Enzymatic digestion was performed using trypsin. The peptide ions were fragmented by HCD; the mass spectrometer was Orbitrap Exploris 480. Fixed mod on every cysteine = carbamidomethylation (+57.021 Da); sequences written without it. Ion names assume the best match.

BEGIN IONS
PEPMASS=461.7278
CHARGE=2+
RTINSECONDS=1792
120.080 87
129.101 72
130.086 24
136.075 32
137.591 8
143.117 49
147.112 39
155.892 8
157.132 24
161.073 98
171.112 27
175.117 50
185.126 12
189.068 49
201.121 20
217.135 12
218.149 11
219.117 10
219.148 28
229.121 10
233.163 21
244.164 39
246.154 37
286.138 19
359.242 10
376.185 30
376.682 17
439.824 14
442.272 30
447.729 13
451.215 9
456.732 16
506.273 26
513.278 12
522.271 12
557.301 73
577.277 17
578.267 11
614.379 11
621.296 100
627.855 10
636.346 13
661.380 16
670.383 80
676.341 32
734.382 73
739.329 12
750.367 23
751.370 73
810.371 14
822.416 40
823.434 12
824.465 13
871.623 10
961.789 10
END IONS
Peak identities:
161.073  a2
175.117  y1
189.068  b2
246.154  y2
359.242  y3
442.272  y4-CH4SO
506.273  y4
557.301  y5-CH4SO
621.296  y5
670.383  y6-CH4SO
734.382  y6
Possible sequences:
* GMLDM(ox)IAR 99%
Molecular formula: C37H67N11O12S2 | Monoisotopic mass: 921.4412 Da | Error: -0.2 ppm | Cleavages seen: 6 of 7 | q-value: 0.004 | Observed mass: 921.441 Da | Residues the ladder does not order: G1-M2